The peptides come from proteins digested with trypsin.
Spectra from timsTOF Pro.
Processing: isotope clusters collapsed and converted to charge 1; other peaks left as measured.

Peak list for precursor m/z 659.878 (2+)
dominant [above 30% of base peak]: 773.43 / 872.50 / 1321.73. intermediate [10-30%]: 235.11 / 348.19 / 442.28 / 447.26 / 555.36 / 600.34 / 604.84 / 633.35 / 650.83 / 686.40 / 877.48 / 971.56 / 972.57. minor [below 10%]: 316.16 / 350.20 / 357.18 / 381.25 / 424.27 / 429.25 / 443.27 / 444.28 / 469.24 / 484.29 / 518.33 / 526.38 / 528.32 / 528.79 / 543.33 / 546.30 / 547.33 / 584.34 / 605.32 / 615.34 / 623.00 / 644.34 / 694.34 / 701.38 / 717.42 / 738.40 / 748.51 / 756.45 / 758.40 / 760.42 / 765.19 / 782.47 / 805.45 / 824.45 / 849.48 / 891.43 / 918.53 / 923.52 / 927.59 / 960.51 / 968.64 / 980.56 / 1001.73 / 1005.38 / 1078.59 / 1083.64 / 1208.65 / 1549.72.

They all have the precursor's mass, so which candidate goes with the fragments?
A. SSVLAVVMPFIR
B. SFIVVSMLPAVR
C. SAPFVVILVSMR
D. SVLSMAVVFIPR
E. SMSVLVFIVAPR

The answer is B, SFIVVSMLPAVR.

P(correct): 99%
Matched peaks: {"b2": 235.11, "b3": 348.19, "y4-H2O": 424.27, "b4-H2O": 429.25, "y4": 442.28, "b4": 447.26, "b5-H2O": 528.32, "y5": 555.36, "b6-H2O": 615.34, "b6": 633.35, "y6": 686.40, "y7": 773.43, "a8": 849.48, "y8": 872.50, "b8": 877.48, "y9": 971.56}